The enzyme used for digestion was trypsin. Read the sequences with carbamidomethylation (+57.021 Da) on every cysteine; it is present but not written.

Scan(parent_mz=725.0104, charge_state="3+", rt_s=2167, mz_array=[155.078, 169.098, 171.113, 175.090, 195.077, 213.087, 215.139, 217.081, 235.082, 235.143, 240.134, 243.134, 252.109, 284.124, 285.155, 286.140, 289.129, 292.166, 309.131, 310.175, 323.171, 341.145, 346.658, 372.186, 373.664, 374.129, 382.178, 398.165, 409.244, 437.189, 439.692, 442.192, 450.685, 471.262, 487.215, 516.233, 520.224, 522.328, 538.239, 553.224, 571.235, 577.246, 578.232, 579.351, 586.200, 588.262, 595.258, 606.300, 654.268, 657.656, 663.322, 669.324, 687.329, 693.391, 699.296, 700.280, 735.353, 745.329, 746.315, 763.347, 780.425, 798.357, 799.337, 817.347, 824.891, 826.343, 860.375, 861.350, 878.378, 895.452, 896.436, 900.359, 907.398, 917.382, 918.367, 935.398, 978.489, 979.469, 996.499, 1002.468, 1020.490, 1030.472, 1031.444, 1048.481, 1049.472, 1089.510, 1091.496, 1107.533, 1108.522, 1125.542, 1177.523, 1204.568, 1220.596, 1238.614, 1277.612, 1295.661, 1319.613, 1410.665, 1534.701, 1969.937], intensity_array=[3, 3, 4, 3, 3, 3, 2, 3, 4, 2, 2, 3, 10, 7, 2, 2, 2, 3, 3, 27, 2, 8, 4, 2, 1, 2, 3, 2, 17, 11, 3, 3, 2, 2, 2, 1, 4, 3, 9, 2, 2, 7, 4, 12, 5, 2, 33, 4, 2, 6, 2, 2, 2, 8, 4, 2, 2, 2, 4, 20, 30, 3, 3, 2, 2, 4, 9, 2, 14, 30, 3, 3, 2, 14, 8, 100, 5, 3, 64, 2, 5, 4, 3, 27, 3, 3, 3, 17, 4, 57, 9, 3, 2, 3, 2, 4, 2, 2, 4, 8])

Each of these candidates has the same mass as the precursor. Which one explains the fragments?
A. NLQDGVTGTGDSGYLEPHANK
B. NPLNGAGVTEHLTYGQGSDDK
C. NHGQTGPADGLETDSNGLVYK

C
Matched b and y ion counts: 0 for A, 0 for B and 24 for C.

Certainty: secure
Peak identities:
- PA internal, 169.098
- GL internal, 171.113
- LE-CO internal, 215.139
- TD internal, 217.081
- b2-NH3, 235.082
- LE internal, 243.134
- b2, 252.109
- PAD internal, 284.124
- NGL internal, 285.155
- DGL internal, 286.140
- b6-H2O²⁺, 289.129
- y2-H2O, 292.166
- b3, 309.131
- y2, 310.175
- GPAD internal, 341.145
- b7²⁺, 346.658
- SNGL internal, 372.186
- b8-NH3²⁺, 373.664
- DSNG internal, 374.129
- b8²⁺, 382.178
- y3, 409.244
- b4, 437.189
- b9²⁺, 439.692
- b11-NH3²⁺, 516.233
- b5-H2O, 520.224
- y4, 522.328
- b5, 538.239
- b6-H2O, 577.246
- b6-NH3, 578.232
- y5, 579.351
- b6, 595.258
- y6, 693.391
- a8, 735.353
- b8-NH3, 746.315
- b8, 763.347
- y7, 780.425
- b17-H2O²⁺, 817.347
- b17²⁺, 826.343
- b9-NH3, 861.350
- b9, 878.378
- y8, 895.452
- a10, 907.398
- b10-H2O, 917.382
- b10-NH3, 918.367
- b10, 935.398
- y9-H2O, 978.489
- y9-NH3, 979.469
- y9, 996.499
- a11, 1020.490
- b11-H2O, 1030.472
- b11-NH3, 1031.444
- b11, 1048.481
- y10-H2O, 1107.533
- y10-NH3, 1108.522
- y10, 1125.542
- b12, 1177.523
- y13, 1410.665